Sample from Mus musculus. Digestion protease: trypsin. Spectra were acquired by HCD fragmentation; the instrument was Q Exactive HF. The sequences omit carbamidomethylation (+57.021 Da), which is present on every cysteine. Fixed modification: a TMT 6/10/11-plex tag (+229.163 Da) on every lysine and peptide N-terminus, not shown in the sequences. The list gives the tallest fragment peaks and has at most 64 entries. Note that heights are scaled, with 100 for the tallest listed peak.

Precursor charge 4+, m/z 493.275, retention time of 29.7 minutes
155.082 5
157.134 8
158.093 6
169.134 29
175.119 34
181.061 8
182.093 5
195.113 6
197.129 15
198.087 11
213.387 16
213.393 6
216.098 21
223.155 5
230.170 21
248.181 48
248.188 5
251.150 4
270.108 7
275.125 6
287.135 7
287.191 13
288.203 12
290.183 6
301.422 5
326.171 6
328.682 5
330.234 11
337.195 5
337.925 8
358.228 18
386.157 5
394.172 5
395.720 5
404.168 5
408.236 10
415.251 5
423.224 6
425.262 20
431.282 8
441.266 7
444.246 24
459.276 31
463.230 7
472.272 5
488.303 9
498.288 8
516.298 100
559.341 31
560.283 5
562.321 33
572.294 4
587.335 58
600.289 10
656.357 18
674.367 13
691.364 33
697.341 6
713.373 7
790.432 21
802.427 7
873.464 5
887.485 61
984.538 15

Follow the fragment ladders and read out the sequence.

Given a precursor m/z of 493.275 and a charge of 4+, the neutral mass equals 1969.071 Da.

y series, C-terminal residue first, counted from water plus a proton (19.018):
y1 175.119: +156.101 = R
y2 288.203: +113.084 = L/I
y3 425.262: +137.059 = H
y4 562.321: +137.059 = H
y5 691.364: +129.043 = E
y6 790.432: +99.068 = V
y7 887.485: +97.053 = P
y8 984.538: +97.053 = P
Remainder from the last y ion to MH+: 985.54 = a gap (residues unknown)

The b series goes from the N-terminus, and its starting value is a proton (1.007):
b1 287.191: +286.184 = G with the terminal +229.16
b2 358.228: +71.037 = A
b3 459.276: +101.048 = T
b4 516.298: +57.022 = G
b5 587.335: +71.037 = A
b6 674.367: +87.032 = S
b7 802.427: +128.060 = Q
b8 873.464: +71.037 = A

Across the two ladders, b 873.464 to the complement of y 984.538: 113.08 = L/I

Match = GATGASQALPPVEHHIR, mass (calc.) = 1969.070 Da. The steps do not tell L from I, so the letters chosen there are not shown by the ladders.

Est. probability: 0.99
Assigned peaks: y1-NH3 158.093, int(PV-CO) 169.134, y1 175.119, int(PP) 195.113, int(PV) 197.129, int(SQ-H2O) 198.087, int(SQ) 216.098, int(HI-CO) 223.155, intact tag 230.170, int(HI) 251.150, int(HH) 275.125, int(ASQ) 287.135, b1 287.191, y2 288.203, int(PVE) 326.171, a2 330.234, b2 358.228, int(EHH-H2O) 386.157, y6²⁺ 395.720, int(EHH) 404.168, y3-NH3 408.236, int(PPVE) 423.224, y3 425.262, a3 431.282, b3-H2O 441.266, y7²⁺ 444.246, b3 459.276, int(PVEH) 463.230, a4 488.303, b4-H2O 498.288, b4 516.298, a5 559.341, int(PPVEH) 560.283, y4 562.321, b5 587.335, int(PVEHH) 600.289, b6-H2O 656.357, b6 674.367, y5 691.364, int(PPVEHH) 697.341, int(PVEHHI) 713.373, y6 790.432, b7 802.427, b8 873.464, y7 887.485, y8 984.538